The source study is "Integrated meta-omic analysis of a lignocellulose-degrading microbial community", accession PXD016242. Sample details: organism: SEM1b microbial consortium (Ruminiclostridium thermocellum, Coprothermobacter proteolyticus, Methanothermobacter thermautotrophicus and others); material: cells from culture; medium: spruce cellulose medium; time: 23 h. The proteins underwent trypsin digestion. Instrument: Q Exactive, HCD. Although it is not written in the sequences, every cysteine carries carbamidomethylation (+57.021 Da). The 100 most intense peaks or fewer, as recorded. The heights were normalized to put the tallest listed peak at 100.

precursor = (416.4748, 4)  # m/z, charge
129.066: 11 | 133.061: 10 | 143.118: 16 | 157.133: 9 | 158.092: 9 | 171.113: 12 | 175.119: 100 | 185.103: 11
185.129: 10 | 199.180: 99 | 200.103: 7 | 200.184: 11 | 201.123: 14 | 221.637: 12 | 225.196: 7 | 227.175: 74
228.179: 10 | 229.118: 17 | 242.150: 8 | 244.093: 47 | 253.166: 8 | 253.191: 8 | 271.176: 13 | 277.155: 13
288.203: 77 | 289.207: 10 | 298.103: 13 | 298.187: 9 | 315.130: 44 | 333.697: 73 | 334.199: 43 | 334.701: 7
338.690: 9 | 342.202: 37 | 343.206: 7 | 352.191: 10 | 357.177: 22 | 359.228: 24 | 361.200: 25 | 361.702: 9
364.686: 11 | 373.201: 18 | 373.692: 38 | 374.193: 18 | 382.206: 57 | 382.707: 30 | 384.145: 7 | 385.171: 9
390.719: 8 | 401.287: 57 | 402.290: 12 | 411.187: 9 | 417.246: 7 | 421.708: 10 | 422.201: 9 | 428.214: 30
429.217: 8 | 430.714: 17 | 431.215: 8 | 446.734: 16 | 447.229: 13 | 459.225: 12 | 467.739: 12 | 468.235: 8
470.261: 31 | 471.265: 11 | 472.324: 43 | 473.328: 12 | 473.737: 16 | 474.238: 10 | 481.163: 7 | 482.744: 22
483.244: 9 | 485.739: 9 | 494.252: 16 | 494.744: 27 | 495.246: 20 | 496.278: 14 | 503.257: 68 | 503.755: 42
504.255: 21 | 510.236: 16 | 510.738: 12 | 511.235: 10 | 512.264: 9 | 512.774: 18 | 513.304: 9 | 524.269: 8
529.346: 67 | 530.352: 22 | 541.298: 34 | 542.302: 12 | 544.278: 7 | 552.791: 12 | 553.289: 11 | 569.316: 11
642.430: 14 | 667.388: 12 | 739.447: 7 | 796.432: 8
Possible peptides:
- LLDQAVAGDNIGALLR plus an aluminium ion in place of three protons (+23.958 Da), site not determined (confidence 0.90)
Matched peaks:
175.119	y1
288.203	y2
401.287	y3
472.324	y4
529.346	y5
642.430	y6
512.264	y10(2+)
227.175	b2
342.202	b3
470.261	b4
541.298	b5
158.092	y1-NH3
271.176	y2-NH3
739.447	y7-NH3
467.739	y9-H2O(2+)
503.257	y10-H2O(2+)
552.791	y11-H2O(2+)
524.269	b5-NH3
199.180	a2
513.304	a5
129.066	int AG
143.118	int AV-CO
157.133	int AL-CO
171.113	int AV
185.129	int AL
200.103	int QA
201.123	int LD-CO
229.118	int LD
242.150	int AVA
244.093	int DQ
315.130	int DQA
357.177	int LDQ
428.214	int LDQA
200.184	a2 M+1
228.179	b2 M+1
289.207	y2 M+1
343.206	b3 M+1
402.290	y3 M+1
429.217	int LDQA M+1
471.265	b4 M+1
473.328	y4 M+1
503.755	y10-H2O(2+) M+1
504.255	y10-H2O(2+) M+2
530.352	y5 M+1
542.302	b5 M+1
553.289	y11-H2O(2+) M+1